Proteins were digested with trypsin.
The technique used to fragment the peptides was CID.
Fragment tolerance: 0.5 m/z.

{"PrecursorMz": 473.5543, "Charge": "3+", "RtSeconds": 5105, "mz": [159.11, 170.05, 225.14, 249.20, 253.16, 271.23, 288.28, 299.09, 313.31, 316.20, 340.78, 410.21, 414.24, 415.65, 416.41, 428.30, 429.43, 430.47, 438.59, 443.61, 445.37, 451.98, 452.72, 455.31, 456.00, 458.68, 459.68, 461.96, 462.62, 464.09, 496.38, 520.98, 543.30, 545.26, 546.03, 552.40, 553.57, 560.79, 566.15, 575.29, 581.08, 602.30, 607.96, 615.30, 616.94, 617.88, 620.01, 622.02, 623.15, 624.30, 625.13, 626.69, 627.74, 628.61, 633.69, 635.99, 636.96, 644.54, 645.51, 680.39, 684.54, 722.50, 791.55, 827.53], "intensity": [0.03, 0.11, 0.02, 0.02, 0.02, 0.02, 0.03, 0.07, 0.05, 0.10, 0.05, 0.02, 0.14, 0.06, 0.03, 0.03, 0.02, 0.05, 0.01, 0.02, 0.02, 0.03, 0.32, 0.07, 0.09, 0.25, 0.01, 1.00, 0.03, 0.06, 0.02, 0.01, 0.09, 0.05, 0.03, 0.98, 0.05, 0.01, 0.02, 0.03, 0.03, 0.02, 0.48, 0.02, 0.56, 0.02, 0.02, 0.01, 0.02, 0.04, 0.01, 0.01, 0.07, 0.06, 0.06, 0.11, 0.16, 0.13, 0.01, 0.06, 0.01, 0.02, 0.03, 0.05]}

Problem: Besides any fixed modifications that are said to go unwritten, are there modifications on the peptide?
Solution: Yes, the peptide carries a heavy SILAC label on K11.

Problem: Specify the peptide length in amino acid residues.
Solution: 11 amino acid residues.

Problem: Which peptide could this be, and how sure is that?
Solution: WEYIFHDDASK(+8.01) (almost certain, 99%)

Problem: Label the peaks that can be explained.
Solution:
288.28 a2
313.31 y3
316.20 b2
340.78 y6^2
414.24 y7^2
428.30 y4
461.96 y8-H2O^2
543.30 y5
552.40 y9^2
607.96 y10-H2O^2
616.94 y10^2
680.39 y6
827.53 y7

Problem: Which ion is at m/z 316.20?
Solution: m/z 316.20 is due to b2, that is, the first 2 residues (WE), charge 1+.